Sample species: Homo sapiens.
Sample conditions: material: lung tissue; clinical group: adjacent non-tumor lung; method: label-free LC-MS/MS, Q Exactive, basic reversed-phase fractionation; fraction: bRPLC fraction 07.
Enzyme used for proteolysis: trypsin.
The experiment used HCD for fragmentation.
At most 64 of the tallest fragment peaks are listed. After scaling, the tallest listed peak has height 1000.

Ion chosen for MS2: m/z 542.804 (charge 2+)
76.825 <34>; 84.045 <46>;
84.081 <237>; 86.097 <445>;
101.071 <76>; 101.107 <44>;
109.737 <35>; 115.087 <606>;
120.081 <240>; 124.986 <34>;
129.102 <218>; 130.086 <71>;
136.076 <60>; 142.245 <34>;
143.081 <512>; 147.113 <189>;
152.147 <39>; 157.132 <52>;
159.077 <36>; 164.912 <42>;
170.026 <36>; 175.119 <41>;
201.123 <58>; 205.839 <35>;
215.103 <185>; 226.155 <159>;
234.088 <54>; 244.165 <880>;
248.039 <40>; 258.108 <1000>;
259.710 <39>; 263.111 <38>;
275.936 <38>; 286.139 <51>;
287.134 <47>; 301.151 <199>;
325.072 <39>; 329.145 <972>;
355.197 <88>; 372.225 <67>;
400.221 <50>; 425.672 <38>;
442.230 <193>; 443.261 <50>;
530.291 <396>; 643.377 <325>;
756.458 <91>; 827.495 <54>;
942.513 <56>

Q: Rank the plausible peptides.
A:
1. (+43.01)-VDALLSAQPK	confident

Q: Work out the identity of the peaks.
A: Imm-Q-NH3 = 84.045 | Imm-K-NH3 = 84.081 | Imm-L/I = 86.097 | Imm-Q = 101.071 | Imm-K = 101.107 | a1 = 115.087 | y1-H2O = 129.102 | y1-NH3 = 130.086 | b1 = 143.081 | y1 = 147.113 | internal SA = 159.077 | internal LS = 201.123 | y2-H2O = 226.155 | y2 = 244.165 | b2 = 258.108 | internal SAQ = 287.134 | a3 = 301.151 | b3 = 329.145 | y3-NH3 = 355.197 | y3 = 372.225 | internal LSAQ = 400.221 | b4 = 442.230 | y4 = 443.261 | y5 = 530.291 | y6 = 643.377 | y7 = 756.458 | y8 = 827.495

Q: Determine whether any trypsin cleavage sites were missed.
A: No missed cleavages.